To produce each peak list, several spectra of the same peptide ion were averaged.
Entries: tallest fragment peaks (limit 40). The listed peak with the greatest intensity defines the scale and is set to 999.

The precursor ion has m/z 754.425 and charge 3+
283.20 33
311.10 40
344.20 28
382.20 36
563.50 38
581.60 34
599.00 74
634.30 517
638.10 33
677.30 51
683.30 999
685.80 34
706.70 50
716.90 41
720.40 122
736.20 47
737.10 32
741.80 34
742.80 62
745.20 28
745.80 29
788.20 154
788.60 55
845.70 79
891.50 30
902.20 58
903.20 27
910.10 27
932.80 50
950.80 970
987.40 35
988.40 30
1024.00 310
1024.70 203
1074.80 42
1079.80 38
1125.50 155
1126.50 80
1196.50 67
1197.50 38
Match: LTFPLDYHLNRPFIFVLR (0.99)
Formula: C111H165N27O24
Share of listed intensity explained: 69%
Fragment ions: y9^2+ 581.60, y15^3+ 634.30, y10^2+ 638.10, y16^3+ 683.30, b11^2+ 685.80, y11^2+ 706.70, y12^2+ 788.20, y13^2+ 845.70, y7 891.50, y14^2+ 902.20, y15^2+ 950.80, y16^2+ 1024.00, y17^2+ 1074.80

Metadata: The sample comes from Rattus norvegicus. MS2 fragmentation method: CID. Fragment tolerance: 0.5 m/z.